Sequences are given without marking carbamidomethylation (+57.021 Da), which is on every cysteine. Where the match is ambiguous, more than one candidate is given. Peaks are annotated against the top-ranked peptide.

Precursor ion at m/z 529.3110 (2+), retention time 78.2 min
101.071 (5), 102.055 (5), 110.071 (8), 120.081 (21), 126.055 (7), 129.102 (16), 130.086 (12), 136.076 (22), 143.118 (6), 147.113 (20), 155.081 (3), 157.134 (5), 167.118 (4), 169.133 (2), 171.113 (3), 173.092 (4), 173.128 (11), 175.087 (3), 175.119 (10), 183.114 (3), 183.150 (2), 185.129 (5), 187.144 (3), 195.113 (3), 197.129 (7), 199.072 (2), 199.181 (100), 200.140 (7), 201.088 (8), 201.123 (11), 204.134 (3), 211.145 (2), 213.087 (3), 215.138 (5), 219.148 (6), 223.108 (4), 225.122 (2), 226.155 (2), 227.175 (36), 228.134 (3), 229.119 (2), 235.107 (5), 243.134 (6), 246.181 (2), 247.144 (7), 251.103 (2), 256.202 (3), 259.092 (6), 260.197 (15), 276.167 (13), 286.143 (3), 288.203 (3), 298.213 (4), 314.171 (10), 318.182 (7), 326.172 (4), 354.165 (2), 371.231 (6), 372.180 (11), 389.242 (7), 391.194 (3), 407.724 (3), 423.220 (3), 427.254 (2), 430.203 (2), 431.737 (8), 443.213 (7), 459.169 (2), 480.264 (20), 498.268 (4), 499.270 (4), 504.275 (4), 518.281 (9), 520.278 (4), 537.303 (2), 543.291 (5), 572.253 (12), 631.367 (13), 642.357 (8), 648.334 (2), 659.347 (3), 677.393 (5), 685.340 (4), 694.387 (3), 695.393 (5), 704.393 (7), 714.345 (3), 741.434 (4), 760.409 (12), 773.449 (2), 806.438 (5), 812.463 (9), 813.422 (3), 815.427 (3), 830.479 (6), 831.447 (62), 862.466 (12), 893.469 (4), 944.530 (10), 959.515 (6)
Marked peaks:
- 147.113: y1 +K
- 389.242: y3 +IE
- 518.281: y4 +E
- 631.367: y5 +L
- 831.447: y7 +EA
- 944.530: y8 +L
- 227.175: b2 +IL
- 427.254: b4 +EA
- 129.102: y1-H2O
- 130.086: y1-NH3
- 371.231: y3-H2O
- 199.181: a2
- 314.171: int(LEA)
- 354.165: int(EIE-H2O)
- 372.180: int(EIE)
- 443.213: int(EALE)
- 102.055: imm E
Call: ILEALEIEK (leaning); alternatively ILAELEIEK (doubtful); alternatively ILEALEEIK (doubtful)
Measured neutral mass: 1056.607 Da

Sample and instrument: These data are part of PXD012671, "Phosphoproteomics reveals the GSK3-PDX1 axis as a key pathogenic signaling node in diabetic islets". Species listed for the study: Homo sapiens and Mus musculus. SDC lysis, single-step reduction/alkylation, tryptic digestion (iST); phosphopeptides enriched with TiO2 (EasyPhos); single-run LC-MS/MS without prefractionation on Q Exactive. Sample conditions: material: pancreatic islets. Enzymatic digestion was performed using trypsin. Which instrument and fragmentation? Q Exactive and HCD.